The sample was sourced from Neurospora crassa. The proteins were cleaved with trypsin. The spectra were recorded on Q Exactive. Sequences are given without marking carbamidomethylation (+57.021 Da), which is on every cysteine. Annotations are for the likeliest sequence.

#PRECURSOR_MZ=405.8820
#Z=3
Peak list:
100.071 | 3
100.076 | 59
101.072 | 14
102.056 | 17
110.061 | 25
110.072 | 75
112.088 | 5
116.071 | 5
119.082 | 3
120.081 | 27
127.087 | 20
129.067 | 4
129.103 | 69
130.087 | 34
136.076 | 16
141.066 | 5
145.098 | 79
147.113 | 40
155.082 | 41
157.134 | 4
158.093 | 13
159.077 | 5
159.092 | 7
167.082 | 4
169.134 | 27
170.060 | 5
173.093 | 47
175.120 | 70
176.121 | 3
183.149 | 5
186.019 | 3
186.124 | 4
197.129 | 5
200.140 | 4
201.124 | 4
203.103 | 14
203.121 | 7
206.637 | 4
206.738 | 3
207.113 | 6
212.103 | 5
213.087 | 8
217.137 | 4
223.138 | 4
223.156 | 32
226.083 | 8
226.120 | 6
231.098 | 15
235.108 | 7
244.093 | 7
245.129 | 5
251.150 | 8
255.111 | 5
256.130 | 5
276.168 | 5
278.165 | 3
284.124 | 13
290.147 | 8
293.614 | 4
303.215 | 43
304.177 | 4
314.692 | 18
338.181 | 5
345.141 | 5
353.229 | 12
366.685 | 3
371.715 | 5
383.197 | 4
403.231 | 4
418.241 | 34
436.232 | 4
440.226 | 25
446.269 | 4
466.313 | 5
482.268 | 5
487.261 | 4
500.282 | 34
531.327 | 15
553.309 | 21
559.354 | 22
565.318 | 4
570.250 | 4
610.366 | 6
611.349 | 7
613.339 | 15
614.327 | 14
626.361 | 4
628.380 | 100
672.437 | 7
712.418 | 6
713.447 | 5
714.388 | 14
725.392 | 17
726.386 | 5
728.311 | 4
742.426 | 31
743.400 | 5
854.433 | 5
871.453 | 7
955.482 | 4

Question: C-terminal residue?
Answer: Residue: lysine (K).

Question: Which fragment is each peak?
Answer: 147.113 -> y1 | 303.215 -> y2 | 418.241 -> y3 | 531.327 -> y4 | 628.380 -> y5 | 314.692 -> y5^2+ | 742.426 -> y6 | 371.715 -> y6^2+ | 871.453 -> y7 | 436.232 -> y7^2+ | 173.093 -> b2 | 129.103 -> y1-18 | 130.087 -> y1-17 | 610.366 -> y5-18 | 611.349 -> y5-17 | 725.392 -> y6-17 | 854.433 -> y7-17 | 955.482 -> y8-17 | 155.082 -> b2-18 | 226.120 -> b3-18 | 570.250 -> b6-18 | 145.098 -> a2 | 345.141 -> int TEN | 102.056 -> imm(E) | 112.088 -> imm(R-17)

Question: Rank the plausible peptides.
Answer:
1. ATATENPLDRK	very high